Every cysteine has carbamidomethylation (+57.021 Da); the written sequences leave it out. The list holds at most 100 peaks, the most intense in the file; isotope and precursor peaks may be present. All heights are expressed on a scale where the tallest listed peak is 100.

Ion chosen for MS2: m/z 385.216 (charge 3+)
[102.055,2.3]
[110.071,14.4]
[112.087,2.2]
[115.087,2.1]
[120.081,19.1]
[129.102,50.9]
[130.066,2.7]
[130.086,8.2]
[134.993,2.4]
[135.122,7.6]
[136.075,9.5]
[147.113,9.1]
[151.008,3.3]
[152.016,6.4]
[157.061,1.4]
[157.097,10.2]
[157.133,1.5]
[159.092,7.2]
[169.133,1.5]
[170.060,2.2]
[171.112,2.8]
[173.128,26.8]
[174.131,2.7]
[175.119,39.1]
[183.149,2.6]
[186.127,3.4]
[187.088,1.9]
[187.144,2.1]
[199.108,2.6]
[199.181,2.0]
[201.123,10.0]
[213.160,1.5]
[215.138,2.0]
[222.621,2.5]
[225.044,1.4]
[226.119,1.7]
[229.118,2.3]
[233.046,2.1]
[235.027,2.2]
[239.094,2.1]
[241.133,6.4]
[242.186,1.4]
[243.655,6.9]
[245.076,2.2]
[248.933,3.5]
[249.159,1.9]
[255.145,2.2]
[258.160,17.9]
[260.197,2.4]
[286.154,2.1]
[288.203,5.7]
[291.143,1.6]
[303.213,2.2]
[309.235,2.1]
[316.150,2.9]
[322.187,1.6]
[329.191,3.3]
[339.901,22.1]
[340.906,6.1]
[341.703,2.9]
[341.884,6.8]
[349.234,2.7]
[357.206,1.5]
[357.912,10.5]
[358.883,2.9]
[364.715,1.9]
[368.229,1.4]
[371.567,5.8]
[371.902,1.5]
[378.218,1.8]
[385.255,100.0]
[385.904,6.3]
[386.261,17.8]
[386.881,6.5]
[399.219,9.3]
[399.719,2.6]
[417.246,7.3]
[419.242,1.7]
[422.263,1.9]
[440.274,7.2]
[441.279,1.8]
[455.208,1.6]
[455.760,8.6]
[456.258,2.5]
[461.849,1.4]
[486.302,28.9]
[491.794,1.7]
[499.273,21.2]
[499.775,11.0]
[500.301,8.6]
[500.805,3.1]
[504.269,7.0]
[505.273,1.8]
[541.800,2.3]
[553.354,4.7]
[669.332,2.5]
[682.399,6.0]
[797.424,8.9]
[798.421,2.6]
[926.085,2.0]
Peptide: (+43.01)-LSLDELHRK
Reliability: 99%
Modified residues: carbamylation on the N-terminus
Molecular formula: C49H84N16O16
Monoisotopic mass: 1152.6251 Da
Explained intensity: 29%
Bond coverage: 8 of 8
Taxon: Homo sapiens
Precursor neutral mass: 1152.626 Da
What each peak is: 129.10 (a(1)), 499.27 (y(8)++), 110.07 (imm. H), 499.78 (y(8)++ isotope), 157.10 (b(1)), 399.22 (y(6)++), 147.11 (y(1)), 797.42 (y(6)), 455.76 (y(7)++), 130.09 (y(1)-NH3), 440.27 (y(3)), 504.27 (b(8)++), 682.40 (y(5)), 553.35 (y(4)), 341.70 (y(5)++), 316.15 (SLD internal), 399.72 (y(6)++ isotope), 798.42 (y(6) isotope), 456.26 (y(7)++ isotope), 102.06 (imm. E), 112.09 (imm. R-NH3), 303.21 (y(2)), 422.26 (y(3)-H2O), 441.28 (y(3) isotope), 226.12 (b(2)-H2O)

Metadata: Derived from Homo sapiens. Cleaved with trypsin. Peptides were fragmented with HCD.